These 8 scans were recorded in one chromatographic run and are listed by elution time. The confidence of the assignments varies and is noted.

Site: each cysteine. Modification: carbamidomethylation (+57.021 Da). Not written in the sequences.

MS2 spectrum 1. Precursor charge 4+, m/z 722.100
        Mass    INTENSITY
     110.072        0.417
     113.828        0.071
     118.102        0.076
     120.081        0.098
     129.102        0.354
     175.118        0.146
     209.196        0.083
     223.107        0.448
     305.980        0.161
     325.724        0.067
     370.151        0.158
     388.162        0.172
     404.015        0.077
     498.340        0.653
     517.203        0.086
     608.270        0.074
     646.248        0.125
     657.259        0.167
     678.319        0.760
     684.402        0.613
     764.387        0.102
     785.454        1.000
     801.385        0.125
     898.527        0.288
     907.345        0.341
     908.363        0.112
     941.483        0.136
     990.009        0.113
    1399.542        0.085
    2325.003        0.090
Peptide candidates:
1. SYHEEFNPPKEPMK(+43.01)DDITGEPLIR, doubtful
2. SYHEEFNPPK(+43.01)EPMKDDITGEPLIR, doubtful
The doubt is over which residue is modified.
Interpreted peaks (best match): imm. H at 110.072, imm. F at 120.081, y1 at 175.118, a2 at 223.107, b3-H2O at 370.151, b3 at 388.162, y4 at 498.340, b4 at 517.203, b5 at 646.248, y6 at 684.402, y13^2 at 764.387, y7 at 785.454, y8 at 898.527, b7 at 907.345, y16^2 at 941.483, y17^2 at 990.009

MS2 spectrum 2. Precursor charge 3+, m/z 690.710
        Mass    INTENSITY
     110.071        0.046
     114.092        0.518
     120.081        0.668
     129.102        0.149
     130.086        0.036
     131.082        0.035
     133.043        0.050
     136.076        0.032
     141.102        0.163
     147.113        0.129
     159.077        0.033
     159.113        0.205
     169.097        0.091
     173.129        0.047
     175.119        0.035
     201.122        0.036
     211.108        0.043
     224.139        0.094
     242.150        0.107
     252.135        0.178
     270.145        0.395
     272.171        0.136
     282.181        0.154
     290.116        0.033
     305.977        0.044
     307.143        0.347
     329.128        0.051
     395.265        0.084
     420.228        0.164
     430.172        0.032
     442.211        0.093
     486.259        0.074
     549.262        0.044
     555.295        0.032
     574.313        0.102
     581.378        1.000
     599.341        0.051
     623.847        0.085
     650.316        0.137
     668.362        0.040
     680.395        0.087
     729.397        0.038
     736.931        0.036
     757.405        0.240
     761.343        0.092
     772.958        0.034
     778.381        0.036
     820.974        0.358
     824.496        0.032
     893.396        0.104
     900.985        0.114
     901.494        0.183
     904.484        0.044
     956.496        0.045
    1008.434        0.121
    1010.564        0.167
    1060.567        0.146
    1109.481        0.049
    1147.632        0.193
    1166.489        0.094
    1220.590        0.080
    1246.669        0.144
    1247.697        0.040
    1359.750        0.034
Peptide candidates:
1. (+42.01)-VQCPALIVHGEKDPLVPR, leaning
Interpreted peaks: imm. H at 110.071, a1 at 114.092, imm. C(cam) at 133.043, int. PA-CO at 141.102, int. PA at 169.097, y1 at 175.119, a2 at 242.150, b2-H2O at 252.135, b2 at 270.145, y2 at 272.171, int. PAL at 282.181, int. CPA at 329.128, int. PALI at 395.265, b3 at 430.172, int. CPAL at 442.211, y10^2 at 574.313, y5 at 581.378, y11^2 at 623.847, y12^2 at 680.395, y13^2 at 736.931, y15^2 at 820.974, y7 at 824.496, y16^2 at 900.985, y16^2 isotope at 901.494, y17-NH3^2 at 956.496, y9 at 1010.564, b9 at 1060.567, y10 at 1147.632, y11 at 1246.669, y12 at 1359.750

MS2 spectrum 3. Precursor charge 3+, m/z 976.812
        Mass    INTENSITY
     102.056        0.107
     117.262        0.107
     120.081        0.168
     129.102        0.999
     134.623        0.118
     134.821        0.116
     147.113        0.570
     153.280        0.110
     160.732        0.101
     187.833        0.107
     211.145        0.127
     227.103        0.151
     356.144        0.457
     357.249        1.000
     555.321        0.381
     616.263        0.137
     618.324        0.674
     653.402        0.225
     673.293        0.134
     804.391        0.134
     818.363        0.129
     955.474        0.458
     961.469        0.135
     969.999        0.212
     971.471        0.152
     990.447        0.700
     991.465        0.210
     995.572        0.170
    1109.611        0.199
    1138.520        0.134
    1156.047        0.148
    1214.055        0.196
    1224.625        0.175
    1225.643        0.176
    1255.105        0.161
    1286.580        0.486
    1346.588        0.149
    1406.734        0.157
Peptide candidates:
1. KLNFN(+0.98)GEGEPEELM(+15.99)VDNWRPAQPLK, fairly confident
2. KLN(+0.98)FNGEGEPEELM(+15.99)VDNWRPAQPLK, doubtful
The doubt is over which residue is modified.
Molecular formula: C129H198N34O42S; Source protein: Carbonic anhydrase 2 (CA2, P00918)
Interpreted peaks (best match): imm. E at 102.056, imm. F at 120.081, y1-H2O at 129.102, y1 at 147.113, int. PL at 211.145, int. EP at 227.103, int. EPE at 356.144, y3 at 357.249, y9^2 at 555.321, int. PEELM(+15.99) at 616.263, b5 at 618.324, y6 at 653.402, b12^2 at 673.293, b7 at 804.391, precursor-CH4SO^3 at 955.474, y16-NH3^2 at 961.469, y16^2 at 969.999, b9 at 990.447, y8 at 995.572, y9 at 1109.611, b19^2 at 1138.520, y20^2 at 1156.047, b21-NH3^2 at 1214.055, y10 at 1224.625, b22^2 at 1286.580

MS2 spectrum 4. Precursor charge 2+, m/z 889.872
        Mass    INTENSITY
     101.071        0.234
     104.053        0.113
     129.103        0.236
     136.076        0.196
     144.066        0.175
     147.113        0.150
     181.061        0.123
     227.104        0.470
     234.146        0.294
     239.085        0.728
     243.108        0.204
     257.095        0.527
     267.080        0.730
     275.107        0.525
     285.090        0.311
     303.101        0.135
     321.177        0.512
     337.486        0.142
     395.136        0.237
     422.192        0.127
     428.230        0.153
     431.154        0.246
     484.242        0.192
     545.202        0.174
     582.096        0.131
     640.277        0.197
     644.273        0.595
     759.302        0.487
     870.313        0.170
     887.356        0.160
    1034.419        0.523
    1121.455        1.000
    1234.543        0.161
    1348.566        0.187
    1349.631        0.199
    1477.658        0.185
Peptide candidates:
1. (+42.01)-EMQNLSFQDCYSSK, fairly confident
Molecular formula: C74H111N19O28S2; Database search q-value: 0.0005; Source protein: Enoyl-CoA hydratase, mitochondrial (ECHS1, P30084)
Interpreted peaks: imm. Q at 101.071, imm. M at 104.053, y1-H2O at 129.103, imm. Y at 136.076, a1 at 144.066, y1 at 147.113, y2 at 234.146, int. QN at 243.108, a2 at 275.107, b2-H2O at 285.090, b2 at 303.101, y3 at 321.177, b3 at 431.154, y4 at 484.242, b4 at 545.202, b5-H2O at 640.277, y5 at 644.273, y6 at 759.302, y7 at 887.356, y8 at 1034.419, y9 at 1121.455, y10 at 1234.543, y11 at 1348.566

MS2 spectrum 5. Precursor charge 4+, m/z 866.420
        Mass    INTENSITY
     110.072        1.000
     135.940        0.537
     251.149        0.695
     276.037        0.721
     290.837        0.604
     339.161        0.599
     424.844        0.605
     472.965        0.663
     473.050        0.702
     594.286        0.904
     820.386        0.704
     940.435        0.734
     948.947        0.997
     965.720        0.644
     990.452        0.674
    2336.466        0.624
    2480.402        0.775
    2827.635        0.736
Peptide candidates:
1. HIDIDPNNAHILDGNAADLQAECDAFENKIK picked at isotope +1, tentative
Interpreted peaks: imm. H at 110.072, b2 at 251.149, b5 at 594.286, b15^2 at 820.386, b18-NH3^2 at 940.435, b18^2 at 948.947, b9 at 990.452

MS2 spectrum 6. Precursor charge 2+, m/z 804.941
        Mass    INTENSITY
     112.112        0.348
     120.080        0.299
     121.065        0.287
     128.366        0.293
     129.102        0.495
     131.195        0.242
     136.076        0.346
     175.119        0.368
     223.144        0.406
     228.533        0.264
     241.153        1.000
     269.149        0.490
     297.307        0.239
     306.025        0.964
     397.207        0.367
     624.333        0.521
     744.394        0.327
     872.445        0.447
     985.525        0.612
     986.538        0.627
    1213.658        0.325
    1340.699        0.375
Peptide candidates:
1. (+26.02)-ELQNLIQELQQAR, fairly confident
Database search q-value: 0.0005; Source protein: Calbindin (CALB1, P05937)
Interpreted peaks: y1 at 175.119, a2 at 241.153, b2 at 269.149, b3 at 397.207, b5 at 624.333, y6 at 744.394, y7 at 872.445, y8 at 985.525

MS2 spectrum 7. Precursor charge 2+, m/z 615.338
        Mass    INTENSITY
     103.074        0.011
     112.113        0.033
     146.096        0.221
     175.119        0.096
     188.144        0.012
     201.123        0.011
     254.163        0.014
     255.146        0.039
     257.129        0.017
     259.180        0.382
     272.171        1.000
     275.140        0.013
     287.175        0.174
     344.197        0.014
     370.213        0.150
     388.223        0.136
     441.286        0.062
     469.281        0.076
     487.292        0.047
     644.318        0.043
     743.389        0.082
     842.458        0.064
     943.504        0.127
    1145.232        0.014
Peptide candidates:
1. (+26.02)-LFTVVAWDPR, fairly confident
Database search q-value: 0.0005; Source protein: Serine hydrolase BPHL (BPHL, Q86WA6)
Interpreted peaks: a1 at 112.113, y1 at 175.119, int. TV at 201.123, y2-H2O at 254.163, y2-NH3 at 255.146, a2 at 259.180, y2 at 272.171, b2 at 287.175, b3-H2O at 370.213, b3 at 388.223, b4-H2O at 469.281, b4 at 487.292, y5 at 644.318, y6 at 743.389, y7 at 842.458, y8 at 943.504

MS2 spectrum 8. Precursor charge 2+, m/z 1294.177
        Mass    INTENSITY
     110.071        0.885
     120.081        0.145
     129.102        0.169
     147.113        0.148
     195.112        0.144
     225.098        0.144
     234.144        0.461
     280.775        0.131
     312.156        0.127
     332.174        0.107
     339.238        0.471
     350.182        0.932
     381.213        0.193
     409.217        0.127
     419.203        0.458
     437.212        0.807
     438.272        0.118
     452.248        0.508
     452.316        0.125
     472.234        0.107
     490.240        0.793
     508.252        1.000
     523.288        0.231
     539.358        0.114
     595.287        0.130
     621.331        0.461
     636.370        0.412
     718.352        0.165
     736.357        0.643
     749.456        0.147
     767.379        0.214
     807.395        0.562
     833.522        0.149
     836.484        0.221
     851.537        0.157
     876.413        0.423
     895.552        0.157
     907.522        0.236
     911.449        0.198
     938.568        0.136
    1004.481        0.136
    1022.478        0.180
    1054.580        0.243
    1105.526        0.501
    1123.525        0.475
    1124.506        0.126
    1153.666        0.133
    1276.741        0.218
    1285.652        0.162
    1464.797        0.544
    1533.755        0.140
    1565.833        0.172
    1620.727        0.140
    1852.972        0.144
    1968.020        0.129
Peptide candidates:
1. (+42.01)-GIHSAIDASQTPDVVFASILAAFSK, fairly confident
Molecular formula: C117H183N29O37; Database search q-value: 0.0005; Source protein: Adenylate kinase 2, mitochondrial (AK2, P54819)
Interpreted peaks: imm. H at 110.071, imm. F at 120.081, y1-H2O at 129.102, y1 at 147.113, b2-H2O at 195.112, int. HS at 225.098, y2 at 234.144, int. PDV at 312.156, b3-H2O at 332.174, b3 at 350.182, y3 at 381.213, a4 at 409.217, b4-H2O at 419.203, b4 at 437.212, y4 at 452.248, b5-H2O at 490.240, b5 at 508.252, y5 at 523.288, b6 at 621.331, y6 at 636.370, b7-H2O at 718.352, b7 at 736.357, y7 at 749.456, b15^2 at 767.379, b8 at 807.395, y8 at 836.484, b9-H2O at 876.413, y9 at 907.522, b18-NH3^2 at 911.449, b10-H2O at 1004.481, b10 at 1022.478, y10 at 1054.580, b11-H2O at 1105.526, b11 at 1123.525, y11 at 1153.666, precursor-NH3^2 at 1285.652, y14 at 1464.797, b15 at 1533.755, y15 at 1565.833

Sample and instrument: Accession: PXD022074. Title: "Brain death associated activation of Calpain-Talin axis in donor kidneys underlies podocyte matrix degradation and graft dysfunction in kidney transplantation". Sample organism: Homo sapiens. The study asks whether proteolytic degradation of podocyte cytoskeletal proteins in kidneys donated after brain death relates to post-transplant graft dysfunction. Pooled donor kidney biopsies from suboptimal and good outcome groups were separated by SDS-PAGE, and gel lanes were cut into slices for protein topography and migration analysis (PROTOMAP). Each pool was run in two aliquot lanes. Sample conditions: run type: fraction series; material: kidney cortex biopsy, pooled; fraction: gel slice 18. Protease: trypsin. For these measurements the instrument was Q Exactive HF.